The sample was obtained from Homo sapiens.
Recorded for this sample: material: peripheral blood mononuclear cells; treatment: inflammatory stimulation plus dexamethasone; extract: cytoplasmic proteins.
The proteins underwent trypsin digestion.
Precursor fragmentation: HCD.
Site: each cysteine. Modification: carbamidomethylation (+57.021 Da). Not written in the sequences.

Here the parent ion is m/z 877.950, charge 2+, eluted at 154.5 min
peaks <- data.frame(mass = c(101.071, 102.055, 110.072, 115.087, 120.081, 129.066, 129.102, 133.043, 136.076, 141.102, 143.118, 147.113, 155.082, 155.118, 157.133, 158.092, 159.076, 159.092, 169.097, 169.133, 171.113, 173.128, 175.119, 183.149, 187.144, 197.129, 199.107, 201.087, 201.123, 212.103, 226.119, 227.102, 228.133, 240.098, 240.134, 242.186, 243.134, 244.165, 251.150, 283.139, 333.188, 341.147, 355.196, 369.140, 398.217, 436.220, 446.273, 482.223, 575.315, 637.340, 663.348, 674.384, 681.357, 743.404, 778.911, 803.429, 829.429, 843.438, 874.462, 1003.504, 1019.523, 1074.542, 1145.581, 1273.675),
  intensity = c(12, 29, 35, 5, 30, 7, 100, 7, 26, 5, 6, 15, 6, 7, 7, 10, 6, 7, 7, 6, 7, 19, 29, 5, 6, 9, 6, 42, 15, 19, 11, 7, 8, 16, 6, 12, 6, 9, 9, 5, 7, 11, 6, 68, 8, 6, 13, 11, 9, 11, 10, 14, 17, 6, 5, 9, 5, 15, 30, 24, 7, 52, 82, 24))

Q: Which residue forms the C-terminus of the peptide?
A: R, arginine.

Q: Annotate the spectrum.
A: immonium Q at 101.071, immonium E at 102.055, int GA at 129.066, y1-NH3+ at 158.092, int SA at 159.076, int LS-CO at 173.128, y1+ at 175.119, int AE at 201.087, int LS at 201.123, a3+ at 212.103, b3+ at 240.098, int LK at 242.186, int EL at 243.134, y3+ at 333.188, a4+ at 341.147, b4+ at 369.140, y4+ at 446.273, b5+ at 482.223, y5+ at 575.315, y12++ at 637.340, b7-H2O+ at 663.348, y6+ at 674.384, b7+ at 681.357, y7+ at 803.429, y8+ at 874.462, y9+ at 1003.504, y10+ at 1074.542, y11+ at 1145.581, y12+ at 1273.675

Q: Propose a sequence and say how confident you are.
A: (pyro)-QGAELKAAEAEVELSAR
Est. probability: 0.99
Runners-up: -

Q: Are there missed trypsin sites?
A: 1 missed: after K6.